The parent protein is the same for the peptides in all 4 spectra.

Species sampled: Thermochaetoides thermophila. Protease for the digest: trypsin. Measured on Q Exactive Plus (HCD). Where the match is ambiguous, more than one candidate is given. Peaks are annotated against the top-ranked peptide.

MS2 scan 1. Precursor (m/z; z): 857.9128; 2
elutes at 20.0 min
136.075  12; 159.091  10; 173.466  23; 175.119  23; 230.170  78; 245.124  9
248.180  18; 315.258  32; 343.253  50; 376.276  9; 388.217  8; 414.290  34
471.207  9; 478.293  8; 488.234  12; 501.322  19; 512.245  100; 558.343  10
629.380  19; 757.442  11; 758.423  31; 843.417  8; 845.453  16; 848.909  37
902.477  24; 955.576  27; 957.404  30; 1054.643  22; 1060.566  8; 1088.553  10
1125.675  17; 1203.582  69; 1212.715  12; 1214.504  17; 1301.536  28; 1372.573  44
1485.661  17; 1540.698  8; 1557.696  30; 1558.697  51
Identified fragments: y1 +R at 175.119, y4 +YSS at 512.245, y8 at 957.404, y11 +GAE at 1214.504, y12 +S at 1301.536, y13 +A at 1372.573, b1 +(tmt)-L at 343.253, b2 +A at 414.290, b3 +S at 501.322, b4 +G at 558.343, b5 +A at 629.380, b6 +E at 758.423, b7 +S at 845.453, b8 +G at 902.477, b9 +W at 1088.553, b10 +D at 1203.582, b13 +YSS at 1540.698, y2-NH3 at 245.124, a1 at 315.258, a9 at 1060.566, p-H2O++ at 848.909, Imm-Y at 136.075, Imm-W at 159.091, cleaved tag at 230.170
Proposed sequence: (tmt)-LASGAESGWDYSSR
Assignment confidence: 99%

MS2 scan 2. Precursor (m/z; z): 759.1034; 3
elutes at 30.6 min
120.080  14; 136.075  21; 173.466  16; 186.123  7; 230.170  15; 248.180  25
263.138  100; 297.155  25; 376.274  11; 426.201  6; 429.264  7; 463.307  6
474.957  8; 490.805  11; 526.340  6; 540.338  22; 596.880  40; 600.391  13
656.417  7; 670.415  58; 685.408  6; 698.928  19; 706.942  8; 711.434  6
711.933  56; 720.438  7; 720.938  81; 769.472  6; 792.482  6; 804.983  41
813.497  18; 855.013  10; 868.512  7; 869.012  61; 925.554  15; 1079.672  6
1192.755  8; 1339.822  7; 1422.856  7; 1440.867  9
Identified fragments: y2 +PF at 263.138, y3 +Y at 426.201, b4++ at 490.805, b5 +V at 1079.672, b5++ at 540.338, b6 +L at 1192.755, b6++ at 596.880, b7 +F at 1339.822, b7++ at 670.415, b8 +T at 1440.867, b8++ at 720.938, b9++ +P at 769.472, b10++ +A at 804.983, b11++ +Q at 869.012, b12++ +L at 925.554, b8-H2O at 1422.856, b8-H2O++ at 711.933, int(PAQ) at 297.155, Imm-F at 120.080, Imm-Y at 136.075, cleaved tag at 230.170
Proposed sequence: (tmt)-K(tmt)HQQVLFTPAQLYPF
Assignment confidence: 99%

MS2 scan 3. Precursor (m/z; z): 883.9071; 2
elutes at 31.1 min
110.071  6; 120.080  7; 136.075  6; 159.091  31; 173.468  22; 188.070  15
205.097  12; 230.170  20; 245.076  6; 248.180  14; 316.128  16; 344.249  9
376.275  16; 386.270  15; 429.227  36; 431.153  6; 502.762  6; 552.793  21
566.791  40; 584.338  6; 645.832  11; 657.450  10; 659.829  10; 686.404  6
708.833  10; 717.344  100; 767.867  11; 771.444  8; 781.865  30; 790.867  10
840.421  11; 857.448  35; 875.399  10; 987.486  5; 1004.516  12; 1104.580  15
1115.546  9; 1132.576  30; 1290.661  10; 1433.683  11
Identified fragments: y1 +W at 205.097, b1 +(tmt)-R at 386.270, b5 at 857.448, b5++ at 429.227, b6 +F at 1004.516, b6++ at 502.762, b7 +Q at 1132.576, b7++ at 566.791, b8++ +W at 659.829, b9 +D at 1433.683, b9++ at 717.344, b10++ +E at 781.865, y2-H2O at 316.128, y3-H2O at 431.153, b5-NH3 at 840.421, b6-NH3 at 987.486, b7-NH3 at 1115.546, b9-NH3++ at 708.833, a7 at 1104.580, p-NH3++ at 875.399, int(DE) at 245.076, Imm-F at 120.080, Imm-W at 159.091, cleaved tag at 230.170
Proposed sequence: (tmt)-RPVC(cam)DFQWDEW
Assignment confidence: 99%

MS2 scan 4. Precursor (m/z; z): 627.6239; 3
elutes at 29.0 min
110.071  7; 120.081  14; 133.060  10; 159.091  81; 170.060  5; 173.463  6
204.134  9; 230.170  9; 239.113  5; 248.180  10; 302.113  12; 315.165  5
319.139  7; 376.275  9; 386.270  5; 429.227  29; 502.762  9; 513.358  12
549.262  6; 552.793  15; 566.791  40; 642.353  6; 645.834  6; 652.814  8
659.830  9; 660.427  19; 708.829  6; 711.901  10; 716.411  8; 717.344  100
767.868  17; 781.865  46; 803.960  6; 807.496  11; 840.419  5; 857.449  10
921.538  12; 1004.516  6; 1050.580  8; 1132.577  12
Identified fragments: y2 +GG at 133.060, y3 +W at 319.139, b1 +(tmt)-R at 386.270, b5 at 857.449, b5++ at 429.227, b6 +F at 1004.516, b6++ at 502.762, b7 +Q at 1132.577, b7++ at 566.791, b8++ +W at 659.830, b9++ +D at 717.344, b10++ +E at 781.865, b5-NH3 at 840.419, b9-NH3++ at 708.829, int(WD) at 302.113, Imm-F at 120.081, Imm-W at 159.091, cleaved tag at 230.170
Proposed sequence: (tmt)-RPVC(cam)DFQWDEWGG
Assignment confidence: 99%

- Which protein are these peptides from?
  Trehalase (CTHT_0056580, G0SCB0, Chaetomium thermophilum).

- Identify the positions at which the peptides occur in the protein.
  LASGAESGWDYSSR (334-347), KHQQVLFTPAQLYPF (458-472), RPVCDFQWDEW (644-654), RPVCDFQWDEWGG (644-656).

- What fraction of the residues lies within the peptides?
  They account for 42 of the protein's 709 residues (6%).